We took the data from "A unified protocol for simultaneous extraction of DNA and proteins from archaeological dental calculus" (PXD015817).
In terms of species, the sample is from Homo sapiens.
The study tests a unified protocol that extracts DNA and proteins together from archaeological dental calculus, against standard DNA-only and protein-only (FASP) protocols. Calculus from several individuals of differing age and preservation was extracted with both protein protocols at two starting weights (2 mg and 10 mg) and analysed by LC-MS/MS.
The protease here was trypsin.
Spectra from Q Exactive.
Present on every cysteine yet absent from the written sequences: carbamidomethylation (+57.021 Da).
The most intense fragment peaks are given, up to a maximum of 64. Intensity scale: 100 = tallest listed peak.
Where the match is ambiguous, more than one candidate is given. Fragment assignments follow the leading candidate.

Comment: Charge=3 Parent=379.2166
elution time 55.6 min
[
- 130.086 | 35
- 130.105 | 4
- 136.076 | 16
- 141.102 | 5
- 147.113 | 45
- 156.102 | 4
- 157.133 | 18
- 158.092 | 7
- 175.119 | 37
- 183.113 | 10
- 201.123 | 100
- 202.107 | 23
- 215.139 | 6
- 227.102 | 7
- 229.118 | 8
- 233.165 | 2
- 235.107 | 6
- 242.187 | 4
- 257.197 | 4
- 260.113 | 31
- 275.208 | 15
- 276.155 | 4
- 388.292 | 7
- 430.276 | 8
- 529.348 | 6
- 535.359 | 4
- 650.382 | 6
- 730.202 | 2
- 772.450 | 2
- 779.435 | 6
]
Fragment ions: y1 = 147.113, y2 = 275.208, y3 = 388.292, y4 = 535.359, y5 = 650.382, y6 = 779.435, y1-17 = 130.086, y2-18 = 257.197, b2-17 = 227.102
Suggested sequence: KDLQ[+0.9840]N[+0.9840]FLKK
Conf.: confident, 98%
PTMs: deamidation on Q4 and deamidation on N5; Molecular formula: C52H86N12O16; Calculated mass: 1134.6285 Da; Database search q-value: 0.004; From protein: Protein S100-A9 (S100A9, P06702); Organism: Homo sapiens